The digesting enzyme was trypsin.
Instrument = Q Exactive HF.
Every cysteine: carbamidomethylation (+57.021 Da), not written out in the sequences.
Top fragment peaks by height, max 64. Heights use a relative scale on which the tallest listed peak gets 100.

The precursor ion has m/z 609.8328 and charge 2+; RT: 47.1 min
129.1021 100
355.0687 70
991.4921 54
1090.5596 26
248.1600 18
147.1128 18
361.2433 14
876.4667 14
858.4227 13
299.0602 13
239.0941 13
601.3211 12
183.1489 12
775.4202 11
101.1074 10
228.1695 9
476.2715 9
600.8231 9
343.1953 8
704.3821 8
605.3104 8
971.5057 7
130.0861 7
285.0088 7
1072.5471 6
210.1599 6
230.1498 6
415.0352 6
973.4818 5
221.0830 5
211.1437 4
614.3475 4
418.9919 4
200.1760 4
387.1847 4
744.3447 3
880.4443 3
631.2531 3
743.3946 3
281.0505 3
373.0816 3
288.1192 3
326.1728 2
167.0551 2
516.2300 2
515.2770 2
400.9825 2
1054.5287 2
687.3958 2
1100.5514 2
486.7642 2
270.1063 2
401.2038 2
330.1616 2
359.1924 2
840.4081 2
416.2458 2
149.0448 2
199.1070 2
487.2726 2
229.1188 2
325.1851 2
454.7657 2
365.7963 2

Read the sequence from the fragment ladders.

The precursor is at m/z 609.8328, its charge is 2+, and its neutral mass is 1217.651 Da.

y series, read from the C-terminus, beginning at water plus a proton (19.018):
y1 147.1128: +128.0950 = K
y2 248.1600: +101.0472 = T
y3 361.2433: +113.0833 = L/I
y4 476.2715: +115.0282 = D
y5 605.3104: +129.0389 = E
y6 704.3821: +99.0717 = V
y7 775.4202: +71.0381 = A
y8 876.4667: +101.0465 = T
y9 991.4921: +115.0254 = D
y10 1090.5596: +99.0675 = V
From the final y ion to the whole peptide (MH+): 128.10 = K

The b ions, taken from the N-terminus, build up from a proton (1.007):
b2 228.1695: +227.1622 = a gap, perhaps K + V
b3 343.1953: +115.0258 = D
b5 515.2770: +172.0817 = a gap, perhaps A + T
b6 614.3475: +99.0705 = V
b7 743.3946: +129.0471 = E
b8 858.4227: +115.0281 = D
b9 971.5057: +113.0830 = L/I
b10 1072.5471: +101.0414 = T
Remaining mass between the last b ion and MH+ - H2O: 128.10 = K

The match is the peptide KVDTAVEDLTK. Its calculated mass is 1217.650 Da. The mass differences alone cannot distinguish L from I.

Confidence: very high
Assignments: 101.1074 a_1, 129.1021 y_1-H2O, 130.0861 y_1-NH3, 147.1128 y_1, 200.1760 a_2, 210.1599 b_2-H2O, 211.1437 b_2-NH3, 228.1695 b_2, 229.1188 int VE, 230.1498 y_2-H2O, 248.1600 y_2, 270.1063 int DTA-H2O, 288.1192 int DTA, 325.1851 b_3-H2O, 326.1728 b_3-NH3, 343.1953 b_3, 361.2433 y_3, 387.1847 int VDTA, 401.2038 int TAVE, 476.2715 y_4, 515.2770 b_5, 600.8231 precursor-H2O++, 601.3211 precursor-NH3++, 605.3104 y_5, 614.3475 b_6, 704.3821 y_6, 743.3946 b_7, 775.4202 y_7, 840.4081 b_8-H2O, 858.4227 b_8, 876.4667 y_8, 971.5057 b_9, 973.4818 y_9-H2O, 991.4921 y_9, 1054.5287 b_10-H2O, 1072.5471 b_10, 1090.5596 y_10